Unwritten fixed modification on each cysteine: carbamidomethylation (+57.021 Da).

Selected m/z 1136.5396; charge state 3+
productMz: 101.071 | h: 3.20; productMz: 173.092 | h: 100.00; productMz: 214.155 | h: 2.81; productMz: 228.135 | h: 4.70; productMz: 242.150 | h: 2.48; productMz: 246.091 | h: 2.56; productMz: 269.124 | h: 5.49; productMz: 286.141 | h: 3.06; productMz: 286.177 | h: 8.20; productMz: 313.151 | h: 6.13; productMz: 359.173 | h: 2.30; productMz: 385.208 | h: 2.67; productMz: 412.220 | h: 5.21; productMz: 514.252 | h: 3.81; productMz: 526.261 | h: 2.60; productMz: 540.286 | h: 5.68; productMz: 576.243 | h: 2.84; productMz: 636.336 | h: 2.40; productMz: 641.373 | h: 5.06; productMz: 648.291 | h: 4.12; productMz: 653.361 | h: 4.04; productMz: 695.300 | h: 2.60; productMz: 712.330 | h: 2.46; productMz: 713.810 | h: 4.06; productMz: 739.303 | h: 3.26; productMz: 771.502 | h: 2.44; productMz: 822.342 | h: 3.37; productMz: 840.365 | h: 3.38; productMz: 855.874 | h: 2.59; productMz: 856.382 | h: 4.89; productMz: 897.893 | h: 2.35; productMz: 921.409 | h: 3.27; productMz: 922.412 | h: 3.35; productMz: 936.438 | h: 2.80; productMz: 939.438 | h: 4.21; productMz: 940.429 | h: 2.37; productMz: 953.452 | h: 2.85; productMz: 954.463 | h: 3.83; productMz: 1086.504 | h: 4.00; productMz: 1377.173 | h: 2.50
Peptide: MGGTTQYTVNNQMVNATLMNIADNPTNVQLPG
Conf.: about even
Other possibilities: none found
Peak assignments: immonium Q (101.07), y2 (173.09), internal QL-CO (214.16), internal NI (228.14), internal QL (242.15), b3 (246.09), y3 (286.18), internal NPT (313.15), internal QMV (359.17), internal PTNV (412.22), b6 (576.24), internal PTNVQL (653.36), b7 (739.30), b8-H2O (822.34), b8 (840.37), b9-H2O (921.41), b9-NH3 (922.41), b9 (939.44)

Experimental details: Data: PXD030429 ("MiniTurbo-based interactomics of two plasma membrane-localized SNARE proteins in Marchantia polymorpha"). The specimen is from Marchantia polymorpha. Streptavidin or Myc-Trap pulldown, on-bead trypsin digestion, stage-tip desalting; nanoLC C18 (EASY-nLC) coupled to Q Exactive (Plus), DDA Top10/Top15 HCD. The digestion used trypsin. MS instrument: Q Exactive | fragmentation: HCD.